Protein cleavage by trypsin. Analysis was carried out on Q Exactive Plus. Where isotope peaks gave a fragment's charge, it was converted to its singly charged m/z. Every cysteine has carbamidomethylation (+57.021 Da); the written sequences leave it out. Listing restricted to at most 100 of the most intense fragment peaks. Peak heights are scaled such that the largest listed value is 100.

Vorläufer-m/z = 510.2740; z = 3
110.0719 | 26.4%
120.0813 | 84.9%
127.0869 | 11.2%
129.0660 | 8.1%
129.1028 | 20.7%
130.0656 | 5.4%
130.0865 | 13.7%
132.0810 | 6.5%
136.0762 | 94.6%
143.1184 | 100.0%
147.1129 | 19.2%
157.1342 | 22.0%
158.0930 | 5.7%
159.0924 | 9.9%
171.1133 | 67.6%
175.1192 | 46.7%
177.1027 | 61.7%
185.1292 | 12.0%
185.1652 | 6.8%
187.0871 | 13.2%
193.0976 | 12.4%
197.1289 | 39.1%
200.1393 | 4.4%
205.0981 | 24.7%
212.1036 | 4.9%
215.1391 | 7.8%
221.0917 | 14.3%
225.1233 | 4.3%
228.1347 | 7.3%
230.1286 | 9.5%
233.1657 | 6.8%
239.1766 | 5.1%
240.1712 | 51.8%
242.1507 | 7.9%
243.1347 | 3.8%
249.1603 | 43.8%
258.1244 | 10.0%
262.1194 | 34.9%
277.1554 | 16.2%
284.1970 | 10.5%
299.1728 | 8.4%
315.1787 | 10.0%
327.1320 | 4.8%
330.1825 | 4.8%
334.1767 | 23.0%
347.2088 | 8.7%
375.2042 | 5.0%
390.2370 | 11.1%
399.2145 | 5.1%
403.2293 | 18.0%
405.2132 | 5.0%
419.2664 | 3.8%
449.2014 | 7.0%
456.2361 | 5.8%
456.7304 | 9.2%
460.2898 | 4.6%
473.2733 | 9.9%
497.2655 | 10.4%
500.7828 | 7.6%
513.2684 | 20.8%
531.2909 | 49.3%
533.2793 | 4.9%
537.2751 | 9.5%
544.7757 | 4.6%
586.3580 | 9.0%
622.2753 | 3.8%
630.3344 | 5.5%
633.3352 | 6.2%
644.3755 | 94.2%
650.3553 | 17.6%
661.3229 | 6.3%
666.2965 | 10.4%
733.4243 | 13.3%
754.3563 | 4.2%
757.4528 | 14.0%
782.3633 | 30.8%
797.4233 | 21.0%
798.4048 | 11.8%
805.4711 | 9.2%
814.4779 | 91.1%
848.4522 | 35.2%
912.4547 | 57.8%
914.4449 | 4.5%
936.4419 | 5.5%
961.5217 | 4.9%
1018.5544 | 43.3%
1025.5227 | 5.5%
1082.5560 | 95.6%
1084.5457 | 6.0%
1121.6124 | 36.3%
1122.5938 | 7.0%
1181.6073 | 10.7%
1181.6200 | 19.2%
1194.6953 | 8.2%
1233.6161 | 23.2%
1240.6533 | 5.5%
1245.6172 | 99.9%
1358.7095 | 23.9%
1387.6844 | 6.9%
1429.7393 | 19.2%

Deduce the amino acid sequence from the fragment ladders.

The neutral mass is 1527.800 Da for the 3+ precursor at m/z 510.2740.

y series | from C-terminus | start H2O + H+ (19.018):
y1 147.1129: +128.0951 = K
y3 390.2370: +243.1241 = a gap that could be D + K, or R + S
y4 537.2751: +147.0381 = M(+15.99)
y5 650.3553: +113.0802 = L/I
y6 797.4233: +147.0680 = F
y7 912.4547: +115.0314 = D
y8 1025.5227: +113.0680 = L/I
y9 1082.5560: +57.0333 = G
y10 1245.6172: +163.0612 = Y
y11 1358.7095: +113.0923 = L/I
y12 1429.7393: +71.0298 = A
Delta (MH+ - last y): 99.07 = V

b ions in order from the N-terminus, measured from a proton (1.007):
b2 171.1133: +170.1060 = a gap that could be A + V, or G + L/I
b3 284.1970: +113.0837 = L/I

From these steps alone: VALYGLDFLM[Oxidation]{243.1241}K. Any L could be I.

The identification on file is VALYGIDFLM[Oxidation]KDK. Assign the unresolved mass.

243.1241 = KD (calculated 243.122)
Its calculated mass is 1527.801 Da, and the precursor gives 1527.800.

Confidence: high, 99%
Annotated peaks:
143.1184,a2
1245.6172,y10
1082.5560,y9
136.0762,imm. Y
120.0813,imm. F
171.1133,b2
912.4547,y7
1018.5544,y9-CH4SO
848.4522,y7-CH4SO
1358.7095,y11
334.1767,internal-LYG
797.4233,y6
513.2684,y8²⁺
129.1028,y1-H2O
1181.6200,y10-CH4SO
1429.7393,y12
147.1129,y1
650.3553,y5
130.0865,y1-NH3
733.4243,y6-CH4SO
390.2370,y3
284.1970,b3
473.2733,y4-CH4SO
537.2751,y4
456.7304,y7²⁺
586.3580,y5-CH4SO
449.2014,internal-YGID
633.3352,y5-NH3
1025.5227,y8
399.2145,y6²⁺
405.2132,internal-ALYG